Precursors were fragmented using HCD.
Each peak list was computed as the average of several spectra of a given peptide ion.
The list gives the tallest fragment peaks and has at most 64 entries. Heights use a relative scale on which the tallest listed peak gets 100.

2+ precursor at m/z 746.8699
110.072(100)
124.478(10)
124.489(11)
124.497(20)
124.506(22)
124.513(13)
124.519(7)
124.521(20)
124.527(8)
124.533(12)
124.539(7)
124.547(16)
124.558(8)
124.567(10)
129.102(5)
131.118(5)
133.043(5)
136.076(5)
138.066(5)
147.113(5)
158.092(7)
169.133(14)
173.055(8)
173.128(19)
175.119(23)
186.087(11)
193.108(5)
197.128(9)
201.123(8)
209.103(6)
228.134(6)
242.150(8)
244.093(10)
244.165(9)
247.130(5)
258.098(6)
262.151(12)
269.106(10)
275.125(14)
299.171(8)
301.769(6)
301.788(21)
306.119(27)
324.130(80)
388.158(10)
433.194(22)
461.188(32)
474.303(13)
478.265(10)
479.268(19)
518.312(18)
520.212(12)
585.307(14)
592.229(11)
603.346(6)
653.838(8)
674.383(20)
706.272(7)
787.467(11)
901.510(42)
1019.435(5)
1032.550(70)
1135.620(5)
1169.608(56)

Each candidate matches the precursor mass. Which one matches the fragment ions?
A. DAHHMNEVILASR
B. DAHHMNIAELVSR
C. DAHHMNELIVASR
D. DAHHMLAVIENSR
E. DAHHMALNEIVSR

Answer: B

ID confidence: high
What each peak is:
m/z 110.072: H immonium
m/z 158.092: y1-NH3
m/z 175.119: y1
m/z 209.103: int(AH)
m/z 228.134: int(NI)
m/z 247.130: int(HH-CO)
m/z 262.151: y2
m/z 269.106: int(HM)
m/z 275.125: int(HH)
m/z 299.171: int(NIA)
m/z 306.119: b3-H2O
m/z 324.130: b3
m/z 433.194: a4
m/z 461.188: b4
m/z 474.303: y4
m/z 520.212: int(HHMN)
m/z 585.307: y10(2+)
m/z 592.229: b5
m/z 603.346: y5
m/z 653.838: y11(2+)
m/z 674.383: y6
m/z 706.272: b6
m/z 787.467: y7
m/z 901.510: y8
m/z 1019.435: b9
m/z 1032.550: y9
m/z 1169.608: y10